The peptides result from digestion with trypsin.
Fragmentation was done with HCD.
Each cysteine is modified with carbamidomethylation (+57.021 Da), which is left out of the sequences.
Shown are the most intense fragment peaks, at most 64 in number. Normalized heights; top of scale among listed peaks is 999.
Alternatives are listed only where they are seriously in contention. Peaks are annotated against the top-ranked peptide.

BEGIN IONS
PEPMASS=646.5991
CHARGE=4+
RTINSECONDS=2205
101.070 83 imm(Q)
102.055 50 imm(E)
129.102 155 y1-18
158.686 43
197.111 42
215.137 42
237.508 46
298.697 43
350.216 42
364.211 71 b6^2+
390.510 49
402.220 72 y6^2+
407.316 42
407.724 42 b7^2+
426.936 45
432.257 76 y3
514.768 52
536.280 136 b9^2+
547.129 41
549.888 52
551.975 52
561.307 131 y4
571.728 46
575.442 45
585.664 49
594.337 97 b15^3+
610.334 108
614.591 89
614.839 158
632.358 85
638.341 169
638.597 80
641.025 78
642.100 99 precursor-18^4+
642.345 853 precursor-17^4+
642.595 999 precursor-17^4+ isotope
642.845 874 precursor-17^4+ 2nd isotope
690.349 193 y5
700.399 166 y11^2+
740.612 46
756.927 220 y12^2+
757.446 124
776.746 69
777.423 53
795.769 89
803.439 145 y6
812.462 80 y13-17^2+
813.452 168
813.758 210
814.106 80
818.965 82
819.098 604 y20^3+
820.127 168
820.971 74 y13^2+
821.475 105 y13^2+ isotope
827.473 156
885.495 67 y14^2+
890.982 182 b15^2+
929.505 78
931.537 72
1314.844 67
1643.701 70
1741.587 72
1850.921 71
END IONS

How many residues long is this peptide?
Residue count: 21.

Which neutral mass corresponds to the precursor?
2582.367 Da, from (m/z − 1.00728) × 4.

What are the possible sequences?
KAERELSEQIQRALQLEEERK
Conf.: 0.99
Close rivals: none